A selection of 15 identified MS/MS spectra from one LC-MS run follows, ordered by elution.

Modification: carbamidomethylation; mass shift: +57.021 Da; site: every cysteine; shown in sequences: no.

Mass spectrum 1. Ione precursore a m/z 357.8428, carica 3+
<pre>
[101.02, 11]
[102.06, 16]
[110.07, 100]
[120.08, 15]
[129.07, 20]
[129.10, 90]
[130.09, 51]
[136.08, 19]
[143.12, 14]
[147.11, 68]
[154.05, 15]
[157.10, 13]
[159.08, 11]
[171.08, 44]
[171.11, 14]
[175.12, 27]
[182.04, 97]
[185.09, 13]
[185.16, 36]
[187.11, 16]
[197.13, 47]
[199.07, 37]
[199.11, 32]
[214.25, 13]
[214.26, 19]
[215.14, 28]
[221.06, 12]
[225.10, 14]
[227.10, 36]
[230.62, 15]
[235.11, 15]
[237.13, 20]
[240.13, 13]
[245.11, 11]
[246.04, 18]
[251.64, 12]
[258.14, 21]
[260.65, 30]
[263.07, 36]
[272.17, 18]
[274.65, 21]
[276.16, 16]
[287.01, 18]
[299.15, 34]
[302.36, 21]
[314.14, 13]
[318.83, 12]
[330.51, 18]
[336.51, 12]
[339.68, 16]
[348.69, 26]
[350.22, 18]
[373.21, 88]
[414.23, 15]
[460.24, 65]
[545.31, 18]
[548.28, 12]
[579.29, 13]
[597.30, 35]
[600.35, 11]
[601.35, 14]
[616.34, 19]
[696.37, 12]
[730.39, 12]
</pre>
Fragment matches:
147.11,y1+
276.16,y2+
373.21,y3+
187.11,y3++
460.24,y4+
230.62,y4++
597.30,y5+
299.15,y5++
696.37,y6+
348.69,y6++
263.07,b2+
129.10,y1-H2O+
130.09,y1-NH3+
258.14,y2-H2O+
579.29,y5-H2O+
339.68,y6-H2O++
199.07,b2-CH4SO+
548.28,b5-CH4SO+
336.51,precursor-CH4SO+++
314.14,internal SPE
350.22,internal IVH
102.06,imm(E)
110.07,imm(H)
Call: DM(ox)IVHSPEK (0.99)

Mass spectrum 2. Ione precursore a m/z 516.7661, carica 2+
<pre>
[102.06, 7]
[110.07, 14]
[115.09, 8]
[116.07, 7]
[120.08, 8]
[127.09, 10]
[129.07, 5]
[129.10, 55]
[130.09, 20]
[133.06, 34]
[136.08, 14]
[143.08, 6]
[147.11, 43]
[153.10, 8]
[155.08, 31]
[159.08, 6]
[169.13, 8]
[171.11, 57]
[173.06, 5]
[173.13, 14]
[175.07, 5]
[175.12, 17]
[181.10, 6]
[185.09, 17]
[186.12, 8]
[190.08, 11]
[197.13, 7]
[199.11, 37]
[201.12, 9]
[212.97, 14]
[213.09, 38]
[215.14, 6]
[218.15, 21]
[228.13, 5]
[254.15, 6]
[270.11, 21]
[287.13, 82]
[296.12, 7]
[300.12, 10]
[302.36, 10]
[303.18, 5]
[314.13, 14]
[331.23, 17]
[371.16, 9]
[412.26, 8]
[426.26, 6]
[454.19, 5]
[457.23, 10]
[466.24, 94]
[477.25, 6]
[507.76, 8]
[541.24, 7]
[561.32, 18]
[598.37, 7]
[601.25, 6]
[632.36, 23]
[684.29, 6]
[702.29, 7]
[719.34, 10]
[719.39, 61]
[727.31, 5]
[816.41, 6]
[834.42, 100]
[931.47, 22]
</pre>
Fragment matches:
147.11,y1+
218.15,y2+
331.23,y3+
561.32,y5+
632.36,y6+
719.39,y7+
834.42,y8+
931.47,y9+
466.24,y9++
199.11,b2+
314.13,b3+
702.29,b7+
129.10,y1-H2O+
130.09,y1-NH3+
201.12,y2-NH3+
816.41,y8-H2O+
457.23,y9-H2O++
181.10,b2-H2O+
296.12,b3-H2O+
454.19,b5-H2O+
684.29,b7-H2O+
171.11,a2+
507.76,precursor-H2O++
159.08,internal SA
185.09,internal PD-CO
213.09,internal PD
300.12,internal PDS
371.16,internal PDSA
601.25,internal PDSATE
102.06,imm(E)
Call: TPDSATELAK (0.99)

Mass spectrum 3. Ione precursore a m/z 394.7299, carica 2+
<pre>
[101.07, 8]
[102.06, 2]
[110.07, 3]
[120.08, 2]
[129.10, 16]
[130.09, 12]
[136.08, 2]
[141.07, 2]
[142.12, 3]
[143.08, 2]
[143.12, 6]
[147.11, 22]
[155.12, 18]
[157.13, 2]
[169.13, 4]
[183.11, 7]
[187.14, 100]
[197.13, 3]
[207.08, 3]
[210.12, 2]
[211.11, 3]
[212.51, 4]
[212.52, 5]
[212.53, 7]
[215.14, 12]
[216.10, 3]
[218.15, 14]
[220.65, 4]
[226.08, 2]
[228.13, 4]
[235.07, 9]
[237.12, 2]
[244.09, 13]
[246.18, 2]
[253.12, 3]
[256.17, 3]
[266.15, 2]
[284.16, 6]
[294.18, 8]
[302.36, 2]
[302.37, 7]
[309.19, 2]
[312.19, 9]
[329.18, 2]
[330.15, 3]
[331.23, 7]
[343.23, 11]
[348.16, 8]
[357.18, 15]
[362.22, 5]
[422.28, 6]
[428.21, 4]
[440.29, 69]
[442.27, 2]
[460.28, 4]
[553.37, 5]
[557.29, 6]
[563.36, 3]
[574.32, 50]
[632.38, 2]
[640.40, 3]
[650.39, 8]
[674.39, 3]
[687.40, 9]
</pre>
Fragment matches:
147.11,y1+
218.15,y2+
331.23,y3+
460.28,y4+
574.32,y5+
687.40,y6+
215.14,b2+
329.18,b3+
129.10,y1-H2O+
130.09,y1-NH3+
442.27,y4-H2O+
557.29,y5-NH3+
197.13,b2-H2O+
187.14,a2+
216.10,internal NE-CO
226.08,internal NE-H2O
228.13,internal LN
244.09,internal NE
357.18,internal LNE
428.21,internal NELA
102.06,imm(E)
Call: TLNELAK (0.99)

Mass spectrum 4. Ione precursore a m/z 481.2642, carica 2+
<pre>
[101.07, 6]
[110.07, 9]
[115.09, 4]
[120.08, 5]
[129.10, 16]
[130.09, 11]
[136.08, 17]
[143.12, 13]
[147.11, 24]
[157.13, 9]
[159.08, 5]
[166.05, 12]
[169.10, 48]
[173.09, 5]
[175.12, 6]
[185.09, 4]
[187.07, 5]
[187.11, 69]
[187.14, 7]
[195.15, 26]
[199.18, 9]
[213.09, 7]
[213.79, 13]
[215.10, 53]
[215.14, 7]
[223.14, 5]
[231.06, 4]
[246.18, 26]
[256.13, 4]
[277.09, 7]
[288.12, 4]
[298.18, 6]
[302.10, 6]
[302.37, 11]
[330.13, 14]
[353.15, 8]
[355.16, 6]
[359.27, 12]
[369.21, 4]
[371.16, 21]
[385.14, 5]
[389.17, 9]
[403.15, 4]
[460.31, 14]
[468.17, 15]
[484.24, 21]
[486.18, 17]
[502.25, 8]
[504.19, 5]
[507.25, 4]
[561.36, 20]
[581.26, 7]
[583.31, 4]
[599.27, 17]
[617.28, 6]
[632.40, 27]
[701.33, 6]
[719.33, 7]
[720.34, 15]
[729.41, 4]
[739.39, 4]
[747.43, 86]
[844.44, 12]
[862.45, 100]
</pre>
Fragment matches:
147.11,y1+
246.18,y2+
359.27,y3+
460.31,y4+
561.36,y5+
632.40,y6+
747.43,y7+
862.45,y8+
215.10,b2+
330.13,b3+
129.10,y1-H2O+
130.09,y1-NH3+
729.41,y7-H2O+
844.44,y8-H2O+
187.11,a2+
159.08,internal DA-CO
173.09,internal AT
187.07,internal DA
187.14,internal TI-CO
215.14,internal TI
231.06,internal DD
288.12,internal DAT
302.10,internal DDA
389.17,internal DATT
403.15,internal DDAT
Call: VDDATTIVK (0.99)

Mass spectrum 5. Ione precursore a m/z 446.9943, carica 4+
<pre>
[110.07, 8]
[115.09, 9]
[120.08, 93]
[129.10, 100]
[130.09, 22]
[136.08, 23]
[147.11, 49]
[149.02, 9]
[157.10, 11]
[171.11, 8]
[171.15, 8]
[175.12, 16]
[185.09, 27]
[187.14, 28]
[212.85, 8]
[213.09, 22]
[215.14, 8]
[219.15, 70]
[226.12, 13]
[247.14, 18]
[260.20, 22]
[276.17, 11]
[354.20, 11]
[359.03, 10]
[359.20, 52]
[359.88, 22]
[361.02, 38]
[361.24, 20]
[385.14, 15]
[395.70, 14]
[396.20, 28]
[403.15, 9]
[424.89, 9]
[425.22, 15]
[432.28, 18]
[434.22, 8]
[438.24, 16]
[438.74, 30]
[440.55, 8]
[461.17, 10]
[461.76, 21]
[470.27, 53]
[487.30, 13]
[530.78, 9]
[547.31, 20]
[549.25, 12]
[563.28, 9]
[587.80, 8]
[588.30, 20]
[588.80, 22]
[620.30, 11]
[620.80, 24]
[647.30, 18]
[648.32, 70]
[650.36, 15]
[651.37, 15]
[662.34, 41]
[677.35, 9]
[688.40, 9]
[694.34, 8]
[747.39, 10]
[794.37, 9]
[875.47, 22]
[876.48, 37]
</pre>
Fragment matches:
147.11,y1+
260.20,y2+
361.24,y3+
432.28,y4+
547.31,y5+
662.34,y6+
276.17,b2+
470.27,b8++
677.35,b12++
129.10,y1-H2O+
130.09,y1-NH3+
461.76,b8-NH3++
403.15,internal DDAT
120.08,imm(F)
Call: FKKPPINNPSDDATIK (0.99)

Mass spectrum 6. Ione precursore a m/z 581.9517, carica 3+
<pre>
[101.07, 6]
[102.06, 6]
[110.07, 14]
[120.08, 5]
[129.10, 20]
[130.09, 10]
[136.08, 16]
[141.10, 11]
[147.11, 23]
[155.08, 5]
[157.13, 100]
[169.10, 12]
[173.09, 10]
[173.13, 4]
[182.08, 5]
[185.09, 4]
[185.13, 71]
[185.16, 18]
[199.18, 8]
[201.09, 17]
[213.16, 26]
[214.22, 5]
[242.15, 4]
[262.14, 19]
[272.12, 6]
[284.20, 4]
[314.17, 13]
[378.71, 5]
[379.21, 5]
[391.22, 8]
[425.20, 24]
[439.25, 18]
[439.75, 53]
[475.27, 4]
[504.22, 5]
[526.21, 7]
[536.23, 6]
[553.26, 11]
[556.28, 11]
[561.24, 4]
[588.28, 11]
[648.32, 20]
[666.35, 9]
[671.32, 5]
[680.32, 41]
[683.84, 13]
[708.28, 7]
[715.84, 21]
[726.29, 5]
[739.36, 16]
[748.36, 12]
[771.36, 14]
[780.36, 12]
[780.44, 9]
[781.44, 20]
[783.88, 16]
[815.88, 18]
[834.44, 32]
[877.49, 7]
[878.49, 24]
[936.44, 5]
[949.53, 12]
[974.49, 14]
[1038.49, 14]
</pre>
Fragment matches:
147.11,y1+
262.14,y2+
425.20,y3+
553.26,y4+
666.35,y5+
834.44,y7+
1038.49,y9+
588.28,y10++
680.32,y12++
715.84,y13++
780.36,y14++
815.88,y15++
185.13,b2+
314.17,b3+
129.10,y1-H2O+
130.09,y1-NH3+
536.23,y4-NH3+
974.49,y9-CH4SO+
556.28,y10-CH4SO++
648.32,y12-CH4SO++
671.32,y12-H2O++
683.84,y13-CH4SO++
748.36,y14-CH4SO++
771.36,y14-H2O++
783.88,y15-CH4SO++
157.13,a2+
141.10,internal AP-CO
169.10,internal AP
173.09,internal AE-CO
185.09,internal PS
201.09,internal AE
242.15,internal LQ
272.12,internal AEA
526.21,internal PSHGM(ox)
101.07,imm(Q)
102.06,imm(E)
110.07,imm(H)
136.08,imm(Y)
Call: LAEAPSHGM(ox)PALQYDK (0.99)

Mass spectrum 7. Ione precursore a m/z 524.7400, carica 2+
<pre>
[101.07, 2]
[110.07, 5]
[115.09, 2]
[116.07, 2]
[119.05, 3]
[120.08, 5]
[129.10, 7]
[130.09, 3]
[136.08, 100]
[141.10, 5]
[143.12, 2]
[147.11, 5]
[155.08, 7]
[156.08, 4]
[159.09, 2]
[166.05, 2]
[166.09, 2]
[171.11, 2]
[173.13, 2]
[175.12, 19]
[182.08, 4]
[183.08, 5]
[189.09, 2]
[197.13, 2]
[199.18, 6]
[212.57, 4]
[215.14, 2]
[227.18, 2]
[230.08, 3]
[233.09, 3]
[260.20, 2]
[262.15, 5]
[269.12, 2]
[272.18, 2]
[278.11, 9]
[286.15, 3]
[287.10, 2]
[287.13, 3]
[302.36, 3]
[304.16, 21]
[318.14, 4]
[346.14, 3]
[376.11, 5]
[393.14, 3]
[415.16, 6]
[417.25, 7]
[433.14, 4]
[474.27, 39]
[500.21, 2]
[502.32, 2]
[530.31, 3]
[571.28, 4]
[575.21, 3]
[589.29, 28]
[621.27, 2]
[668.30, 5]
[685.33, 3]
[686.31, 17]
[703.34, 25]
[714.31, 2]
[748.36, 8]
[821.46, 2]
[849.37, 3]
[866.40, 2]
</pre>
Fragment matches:
175.12,y1+
304.16,y2+
417.25,y3+
474.27,y4+
589.29,y5+
703.34,y6+
866.40,y7+
183.08,b2+
346.14,b3+
575.21,b5+
286.15,y2-H2O+
287.13,y2-NH3+
571.28,y5-H2O+
685.33,y6-H2O+
686.31,y6-NH3+
849.37,y7-NH3+
155.08,a2+
318.14,a3+
143.12,internal GI-CO
171.11,internal GI
230.08,internal ND
278.11,internal YN
287.10,internal NDG
393.14,internal YND
101.07,imm(Q)
136.08,imm(Y)
Call: (pyro)-QAYNDGIER (0.99)

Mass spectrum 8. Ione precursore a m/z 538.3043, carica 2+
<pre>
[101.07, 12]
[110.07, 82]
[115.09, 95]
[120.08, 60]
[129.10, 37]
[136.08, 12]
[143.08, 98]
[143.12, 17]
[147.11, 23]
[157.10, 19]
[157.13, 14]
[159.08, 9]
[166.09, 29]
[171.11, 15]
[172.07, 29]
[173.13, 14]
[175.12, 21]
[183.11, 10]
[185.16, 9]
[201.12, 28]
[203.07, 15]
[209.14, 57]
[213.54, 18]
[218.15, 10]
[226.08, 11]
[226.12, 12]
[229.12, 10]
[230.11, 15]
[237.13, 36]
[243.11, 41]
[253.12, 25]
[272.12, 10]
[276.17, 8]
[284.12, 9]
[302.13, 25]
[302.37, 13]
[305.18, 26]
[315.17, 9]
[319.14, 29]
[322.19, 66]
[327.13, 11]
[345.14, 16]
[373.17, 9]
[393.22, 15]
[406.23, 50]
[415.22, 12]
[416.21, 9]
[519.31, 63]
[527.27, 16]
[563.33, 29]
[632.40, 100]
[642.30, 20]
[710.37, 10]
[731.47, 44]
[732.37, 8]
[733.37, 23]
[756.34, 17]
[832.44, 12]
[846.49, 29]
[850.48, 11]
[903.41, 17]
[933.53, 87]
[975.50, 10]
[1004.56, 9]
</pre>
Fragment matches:
147.11,y1+
218.15,y2+
305.18,y3+
406.23,y4+
519.31,y5+
632.40,y6+
731.47,y7+
846.49,y8+
933.53,y9+
1004.56,y10+
143.08,b2+
230.11,b3+
345.14,b4+
129.10,y1-H2O+
201.12,y2-NH3+
327.13,b4-H2O+
115.09,a2+
159.08,internal AS
203.07,internal SD
284.12,internal SDV-H2O
302.13,internal SDV
373.17,internal ASDV
415.22,internal SDVI
Call: AASDVILTSAK (0.99)

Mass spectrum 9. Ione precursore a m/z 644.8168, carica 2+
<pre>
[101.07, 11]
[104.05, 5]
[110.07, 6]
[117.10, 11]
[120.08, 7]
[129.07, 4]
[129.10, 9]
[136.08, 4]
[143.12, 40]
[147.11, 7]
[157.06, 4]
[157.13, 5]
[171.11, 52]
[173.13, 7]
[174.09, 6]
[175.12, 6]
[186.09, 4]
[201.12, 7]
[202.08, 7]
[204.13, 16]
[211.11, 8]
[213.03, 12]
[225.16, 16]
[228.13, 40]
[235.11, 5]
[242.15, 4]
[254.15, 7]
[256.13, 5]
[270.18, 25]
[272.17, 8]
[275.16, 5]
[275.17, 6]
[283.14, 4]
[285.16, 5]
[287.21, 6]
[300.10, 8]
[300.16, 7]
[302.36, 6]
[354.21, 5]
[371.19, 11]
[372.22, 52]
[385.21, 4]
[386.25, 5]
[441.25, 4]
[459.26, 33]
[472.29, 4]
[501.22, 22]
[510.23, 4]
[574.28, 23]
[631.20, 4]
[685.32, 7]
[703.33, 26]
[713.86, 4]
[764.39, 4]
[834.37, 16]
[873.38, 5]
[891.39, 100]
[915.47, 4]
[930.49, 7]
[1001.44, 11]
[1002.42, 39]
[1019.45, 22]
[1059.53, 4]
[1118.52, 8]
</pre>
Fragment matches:
147.11,y1+
204.13,y2+
275.17,y3+
372.22,y4+
459.26,y5+
574.28,y6+
703.33,y7+
834.37,y8+
891.39,y9+
1019.45,y10+
510.23,y10++
1118.52,y11+
171.11,b2+
270.18,b3+
129.10,y1-H2O+
354.21,y4-H2O+
441.25,y5-H2O+
685.32,y7-H2O+
873.38,y9-H2O+
1001.44,y10-H2O+
1002.42,y10-NH3+
501.22,y10-H2O++
143.12,a2+
129.07,internal AG
186.09,internal QG
228.13,internal VQ
256.13,internal SPA
285.16,internal VQG
101.07,imm(Q)
104.05,imm(M)
Call: GLVQGMEDSPAGK (0.99)

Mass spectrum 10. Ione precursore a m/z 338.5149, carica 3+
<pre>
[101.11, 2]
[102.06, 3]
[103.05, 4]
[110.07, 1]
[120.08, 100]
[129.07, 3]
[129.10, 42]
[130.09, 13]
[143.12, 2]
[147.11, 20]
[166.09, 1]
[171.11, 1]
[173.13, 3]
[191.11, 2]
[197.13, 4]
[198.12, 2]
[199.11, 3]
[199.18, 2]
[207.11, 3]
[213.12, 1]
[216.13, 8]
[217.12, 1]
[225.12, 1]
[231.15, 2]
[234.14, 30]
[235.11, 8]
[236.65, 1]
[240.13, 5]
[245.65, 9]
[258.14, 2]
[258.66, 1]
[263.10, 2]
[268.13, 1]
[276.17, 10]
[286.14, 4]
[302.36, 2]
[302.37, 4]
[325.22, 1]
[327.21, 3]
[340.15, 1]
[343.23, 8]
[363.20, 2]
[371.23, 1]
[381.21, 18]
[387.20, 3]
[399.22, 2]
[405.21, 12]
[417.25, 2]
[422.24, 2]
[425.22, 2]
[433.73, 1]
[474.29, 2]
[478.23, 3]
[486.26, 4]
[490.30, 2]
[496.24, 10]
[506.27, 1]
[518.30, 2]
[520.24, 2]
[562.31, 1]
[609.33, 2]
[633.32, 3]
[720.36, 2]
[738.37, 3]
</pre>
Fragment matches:
147.11,y1+
234.14,y2+
381.21,y3+
191.11,y3++
496.24,y4+
609.33,y5+
738.37,y6+
433.73,y7++
276.17,b2+
405.21,b3+
518.30,b4+
633.32,b5+
129.10,y1-H2O+
130.09,y1-NH3+
216.13,y2-H2O+
217.12,y2-NH3+
363.20,y3-H2O+
478.23,y4-H2O+
720.36,y6-H2O+
425.22,y7-NH3++
387.20,b3-H2O+
490.30,a4+
207.11,internal FS-CO
235.11,internal FS
240.13,internal KE-H2O
258.14,internal KE
263.10,internal DF
371.23,internal KEI
486.26,internal KEID
101.11,imm(K)
102.06,imm(E)
120.08,imm(F)
Call: FKEIDFSK (0.99)

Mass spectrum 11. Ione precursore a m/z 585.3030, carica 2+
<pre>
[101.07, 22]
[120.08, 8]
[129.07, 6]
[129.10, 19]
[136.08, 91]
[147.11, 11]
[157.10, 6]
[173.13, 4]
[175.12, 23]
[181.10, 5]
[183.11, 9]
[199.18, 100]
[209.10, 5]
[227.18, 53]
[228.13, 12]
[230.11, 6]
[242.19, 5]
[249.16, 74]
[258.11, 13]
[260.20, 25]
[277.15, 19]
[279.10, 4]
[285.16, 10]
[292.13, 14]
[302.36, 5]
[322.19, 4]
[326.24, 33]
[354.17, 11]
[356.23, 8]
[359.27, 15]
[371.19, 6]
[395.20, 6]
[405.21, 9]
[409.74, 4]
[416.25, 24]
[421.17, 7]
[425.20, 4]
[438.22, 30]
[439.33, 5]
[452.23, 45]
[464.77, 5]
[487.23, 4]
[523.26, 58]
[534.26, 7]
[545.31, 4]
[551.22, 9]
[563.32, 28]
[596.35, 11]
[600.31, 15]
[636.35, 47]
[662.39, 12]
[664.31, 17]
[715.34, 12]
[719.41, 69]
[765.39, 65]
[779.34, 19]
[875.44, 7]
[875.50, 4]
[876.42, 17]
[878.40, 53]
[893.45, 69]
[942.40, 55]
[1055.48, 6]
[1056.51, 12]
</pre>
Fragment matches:
175.12,y1+
395.20,y3+
452.23,y4+
523.26,y5+
636.35,y6+
765.39,y7+
893.45,y8+
1056.51,y9+
277.15,b2+
405.21,b3+
534.26,b4+
875.44,y8-H2O+
876.42,y8-NH3+
438.22,y8-H2O++
249.16,a2+
129.07,internal AG
230.11,internal QE-CO
258.11,internal QE
292.13,internal YQ
371.19,internal QEL
421.17,internal YQE
101.07,imm(Q)
136.08,imm(Y)
Call: LYQELAGGYR (0.99)

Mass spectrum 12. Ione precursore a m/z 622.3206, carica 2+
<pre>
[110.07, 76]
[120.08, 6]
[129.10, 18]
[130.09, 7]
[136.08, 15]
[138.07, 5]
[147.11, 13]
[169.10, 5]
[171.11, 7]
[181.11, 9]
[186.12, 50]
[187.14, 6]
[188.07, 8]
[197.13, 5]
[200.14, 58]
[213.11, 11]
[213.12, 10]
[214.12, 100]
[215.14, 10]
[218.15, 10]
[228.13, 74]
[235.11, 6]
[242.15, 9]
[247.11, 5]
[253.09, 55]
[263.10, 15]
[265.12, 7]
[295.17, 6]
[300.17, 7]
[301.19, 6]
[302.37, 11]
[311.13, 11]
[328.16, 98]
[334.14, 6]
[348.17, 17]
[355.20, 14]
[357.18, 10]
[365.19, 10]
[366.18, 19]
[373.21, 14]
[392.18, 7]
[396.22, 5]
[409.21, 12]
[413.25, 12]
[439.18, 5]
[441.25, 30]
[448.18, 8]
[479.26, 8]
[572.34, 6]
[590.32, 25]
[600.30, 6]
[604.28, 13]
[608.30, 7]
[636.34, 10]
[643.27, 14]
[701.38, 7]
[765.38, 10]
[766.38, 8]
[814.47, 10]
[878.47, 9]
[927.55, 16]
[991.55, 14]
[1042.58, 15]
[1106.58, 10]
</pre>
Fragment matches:
147.11,y1+
218.15,y2+
365.19,y3+
636.34,y6+
765.38,y7+
878.47,y8+
991.55,y9+
1106.58,y10+
253.09,b2+
366.18,b3+
479.26,b4+
608.30,b5+
766.38,b7+
129.10,y1-H2O+
130.09,y1-NH3+
200.14,y2-H2O+
301.19,y3-CH4SO+
572.34,y6-CH4SO+
701.38,y7-CH4SO+
814.47,y8-CH4SO+
927.55,y9-CH4SO+
1042.58,y10-CH4SO+
348.17,b3-H2O+
590.32,precursor-CH4SO++
110.07,imm(H)
Call: HDLLETGLM(ox)AK (0.99)

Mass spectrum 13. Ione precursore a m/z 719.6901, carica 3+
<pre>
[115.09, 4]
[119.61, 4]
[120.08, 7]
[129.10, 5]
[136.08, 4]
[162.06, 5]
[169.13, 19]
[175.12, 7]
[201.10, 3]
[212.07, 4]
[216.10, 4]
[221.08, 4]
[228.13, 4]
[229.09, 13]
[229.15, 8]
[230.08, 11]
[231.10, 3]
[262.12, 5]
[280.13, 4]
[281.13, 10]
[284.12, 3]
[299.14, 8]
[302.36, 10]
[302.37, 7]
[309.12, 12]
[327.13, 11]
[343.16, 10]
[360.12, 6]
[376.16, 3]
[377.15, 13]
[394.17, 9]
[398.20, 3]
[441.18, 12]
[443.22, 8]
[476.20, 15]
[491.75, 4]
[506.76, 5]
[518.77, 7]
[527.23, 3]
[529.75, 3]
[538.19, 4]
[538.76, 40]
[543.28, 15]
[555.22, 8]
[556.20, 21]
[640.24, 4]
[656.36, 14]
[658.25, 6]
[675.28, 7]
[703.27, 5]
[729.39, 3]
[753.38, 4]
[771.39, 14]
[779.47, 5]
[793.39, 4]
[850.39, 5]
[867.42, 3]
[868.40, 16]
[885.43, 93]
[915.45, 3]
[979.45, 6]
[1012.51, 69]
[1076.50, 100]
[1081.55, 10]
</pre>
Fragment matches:
175.12,y1+
793.39,y7+
979.45,y9+
1076.50,y10+
538.76,y10++
543.28,b5+
656.36,b6+
771.39,b7+
885.43,b8+
443.22,b8++
491.75,b9++
1081.55,b10+
729.39,y7-CH4SO+
915.45,y9-CH4SO+
1012.51,y10-CH4SO+
506.76,y10-CH4SO++
529.75,y10-H2O++
753.38,b7-H2O+
867.42,b8-H2O+
868.40,b8-NH3+
230.08,internal DN
284.12,internal PGE
343.16,internal LDN
Call: KDDALLDNPVPGEEM(ox)TAGIR (0.90)

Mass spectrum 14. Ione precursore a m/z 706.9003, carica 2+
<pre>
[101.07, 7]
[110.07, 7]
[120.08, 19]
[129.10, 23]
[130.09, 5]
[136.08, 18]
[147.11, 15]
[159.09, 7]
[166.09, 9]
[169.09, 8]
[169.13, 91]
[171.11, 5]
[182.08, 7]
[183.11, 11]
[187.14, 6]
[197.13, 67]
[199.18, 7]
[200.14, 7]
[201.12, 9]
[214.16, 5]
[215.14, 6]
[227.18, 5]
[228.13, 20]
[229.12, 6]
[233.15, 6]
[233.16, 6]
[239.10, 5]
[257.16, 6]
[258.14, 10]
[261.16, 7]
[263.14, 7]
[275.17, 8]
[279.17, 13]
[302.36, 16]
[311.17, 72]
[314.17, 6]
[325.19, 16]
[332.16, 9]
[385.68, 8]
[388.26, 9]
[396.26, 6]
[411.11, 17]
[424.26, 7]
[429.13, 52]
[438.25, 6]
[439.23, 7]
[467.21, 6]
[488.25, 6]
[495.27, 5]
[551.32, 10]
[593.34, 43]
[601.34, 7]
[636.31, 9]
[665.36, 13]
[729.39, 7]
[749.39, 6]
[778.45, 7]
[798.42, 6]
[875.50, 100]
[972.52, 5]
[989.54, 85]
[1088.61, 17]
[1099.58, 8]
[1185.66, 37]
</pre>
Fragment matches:
147.11,y1+
275.17,y2+
388.26,y3+
551.32,y4+
665.36,y5+
778.45,y6+
875.50,y7+
438.25,y7++
989.54,y8+
495.27,y8++
1088.61,y9+
1185.66,y10+
593.34,y10++
228.13,b3+
325.19,b4+
424.26,b5+
129.10,y1-H2O+
130.09,y1-NH3+
257.16,y2-H2O+
258.14,y2-NH3+
972.52,y8-NH3+
101.07,a2+
200.14,a3+
396.26,a5+
169.13,internal VP-CO
197.13,internal VP
311.17,internal PVN
439.23,internal NPLN
488.25,internal PLNY
601.34,internal PLNYL
729.39,internal PLNYLQ
136.08,imm(Y)
Call: AGVPVNPLNYLQK (0.99)

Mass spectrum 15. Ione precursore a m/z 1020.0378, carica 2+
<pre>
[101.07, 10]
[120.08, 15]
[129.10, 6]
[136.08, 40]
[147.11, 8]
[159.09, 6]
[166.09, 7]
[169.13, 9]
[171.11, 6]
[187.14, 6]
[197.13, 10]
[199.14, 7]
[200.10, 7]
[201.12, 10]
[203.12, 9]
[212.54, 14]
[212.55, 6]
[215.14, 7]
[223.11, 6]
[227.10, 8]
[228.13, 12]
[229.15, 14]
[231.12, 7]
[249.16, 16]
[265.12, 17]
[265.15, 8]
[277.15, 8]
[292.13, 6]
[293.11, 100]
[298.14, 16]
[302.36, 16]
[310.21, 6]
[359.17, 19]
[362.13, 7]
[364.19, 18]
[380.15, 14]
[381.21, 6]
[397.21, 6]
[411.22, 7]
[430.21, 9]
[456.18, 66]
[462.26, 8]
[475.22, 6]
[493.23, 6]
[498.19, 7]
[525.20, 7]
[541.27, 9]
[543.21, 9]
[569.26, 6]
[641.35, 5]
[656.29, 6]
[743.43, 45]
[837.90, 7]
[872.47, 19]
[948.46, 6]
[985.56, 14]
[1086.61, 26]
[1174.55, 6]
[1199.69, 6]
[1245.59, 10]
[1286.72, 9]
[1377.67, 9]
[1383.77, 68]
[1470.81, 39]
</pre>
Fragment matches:
147.11,y1+
462.26,y4+
743.43,y7+
872.47,y8+
985.56,y9+
1086.61,y10+
1199.69,y11+
1286.72,y12+
1383.77,y13+
1470.81,y14+
293.11,b2+
456.18,b3+
569.26,b4+
656.29,b5+
129.10,y1-H2O+
229.15,y2-NH3+
265.12,a2+
541.27,a4+
187.14,internal LT-CO
197.13,internal LT-H2O
201.12,internal IS
215.14,internal LT
227.10,internal EP
249.16,internal YI-CO
277.15,internal YI
298.14,internal EPA
364.19,internal YIS
411.22,internal IEPA
493.23,internal EYIS
641.35,internal PSLTIE
136.08,imm(Y)
Call: YEYISPSLTIEPAIESVK (0.99)

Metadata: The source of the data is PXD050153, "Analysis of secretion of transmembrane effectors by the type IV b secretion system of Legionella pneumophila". The sample under study is from Legionella pneumophila. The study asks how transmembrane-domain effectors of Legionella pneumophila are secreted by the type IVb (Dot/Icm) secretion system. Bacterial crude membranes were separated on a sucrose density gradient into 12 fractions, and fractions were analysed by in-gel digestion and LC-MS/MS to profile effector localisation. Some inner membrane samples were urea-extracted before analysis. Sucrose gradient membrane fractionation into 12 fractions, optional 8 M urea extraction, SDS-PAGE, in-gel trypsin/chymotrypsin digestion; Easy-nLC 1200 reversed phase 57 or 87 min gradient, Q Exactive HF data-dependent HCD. Proteins were proteolysed with trypsin. Frag. method: HCD.